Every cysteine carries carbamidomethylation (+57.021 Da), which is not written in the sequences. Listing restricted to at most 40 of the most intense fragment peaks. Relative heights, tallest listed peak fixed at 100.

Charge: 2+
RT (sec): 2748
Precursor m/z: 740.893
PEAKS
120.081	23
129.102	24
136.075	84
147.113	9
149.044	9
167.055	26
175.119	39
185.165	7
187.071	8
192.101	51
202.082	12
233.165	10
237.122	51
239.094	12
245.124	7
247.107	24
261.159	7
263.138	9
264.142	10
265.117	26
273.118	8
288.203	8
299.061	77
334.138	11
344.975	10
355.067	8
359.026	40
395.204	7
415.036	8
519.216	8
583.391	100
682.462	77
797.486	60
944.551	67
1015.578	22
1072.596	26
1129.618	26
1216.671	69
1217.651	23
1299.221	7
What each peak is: 120.081 is F immonium | 136.075 is Y immonium | 175.119 is y_1 | 202.082 is internal SGG | 237.122 is a_2 | 247.107 is b_2-H2O | 265.117 is b_2 | 273.118 is internal SGGA | 288.203 is y_2 | 334.138 is b_3-H2O | 519.216 is b_6-H2O | 583.391 is y_5 | 682.462 is y_6 | 797.486 is y_7 | 944.551 is y_8 | 1015.578 is y_9 | 1072.596 is y_10 | 1129.618 is y_11 | 1216.671 is y_12
Match: YTSGGAFDVPVVIR (confident, 99%)
Mods: none | Formula: C68H105N17O20 | Theoretical neutral mass: 1479.7722 Da | Cleavages seen: 10 of 13 | Protein match: Pyruvate dehydrogenase complex subunit PD-HE1Beta (TGGT1_272290, S7V366) | Position in protein: 240-253 | Protein's organism: Toxoplasma gondii | Neutral mass: 1479.771 Da

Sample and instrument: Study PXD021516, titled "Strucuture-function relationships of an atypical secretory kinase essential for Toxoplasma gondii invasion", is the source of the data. The sample originates from Toxoplasma gondii GT1. Digested with trypsin. The experiment used Q Exactive Plus as its mass spectrometer.